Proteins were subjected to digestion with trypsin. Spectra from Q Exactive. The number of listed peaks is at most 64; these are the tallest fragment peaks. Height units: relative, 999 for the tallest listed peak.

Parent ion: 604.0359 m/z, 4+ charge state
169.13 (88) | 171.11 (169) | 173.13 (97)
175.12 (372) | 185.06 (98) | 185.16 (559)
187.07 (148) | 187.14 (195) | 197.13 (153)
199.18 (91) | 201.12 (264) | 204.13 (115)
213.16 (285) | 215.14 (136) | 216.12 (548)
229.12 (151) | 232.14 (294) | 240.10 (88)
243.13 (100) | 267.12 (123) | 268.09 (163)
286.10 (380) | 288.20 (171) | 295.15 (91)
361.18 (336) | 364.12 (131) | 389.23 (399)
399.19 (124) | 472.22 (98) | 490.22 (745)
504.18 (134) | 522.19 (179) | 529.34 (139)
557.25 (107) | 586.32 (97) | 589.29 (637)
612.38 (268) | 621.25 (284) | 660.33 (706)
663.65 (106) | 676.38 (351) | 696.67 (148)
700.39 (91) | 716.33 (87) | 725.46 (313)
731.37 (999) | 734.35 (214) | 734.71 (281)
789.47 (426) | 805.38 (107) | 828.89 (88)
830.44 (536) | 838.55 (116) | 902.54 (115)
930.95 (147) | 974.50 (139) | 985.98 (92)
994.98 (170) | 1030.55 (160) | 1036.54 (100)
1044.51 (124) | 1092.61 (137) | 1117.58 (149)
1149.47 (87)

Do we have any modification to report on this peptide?
Modified: yes (oxidation on M5).

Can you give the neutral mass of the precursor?
2412.114 Da, which is the difference m/z − 1.00728 multiplied by 4.

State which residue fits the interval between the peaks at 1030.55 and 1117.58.
The observed gap, 87.03, agrees with the residue mass of serine (S), 87.03.

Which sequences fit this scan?
SASEM[Oxidation]VLADDNFSSIVAAVEEGR
How sure: 99%

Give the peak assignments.
171.11 -> int VA | 173.13 -> int SI-28 | 175.12 -> y1 | 185.16 -> int VL-28 | 187.07 -> int AD | 201.12 -> int SI | 213.16 -> int VL | 229.12 -> int VE | 232.14 -> y2 | 295.15 -> y5(2+) | 361.18 -> y3 | 364.12 -> int SEM[Oxidation] | 472.22 -> y4-18 | 490.22 -> y4 | 504.18 -> b5-18 | 522.19 -> b5 | 589.29 -> y5 | 621.25 -> b6 | 660.33 -> y6 | 716.33 -> b7-18 | 731.37 -> y7 | 805.38 -> b8 | 830.44 -> y8 | 1030.55 -> y10 | 1117.58 -> y11 | 1149.47 -> b11

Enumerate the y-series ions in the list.
y1, y2, y3, y4, y5, y6, y7, y8, y10 and y11.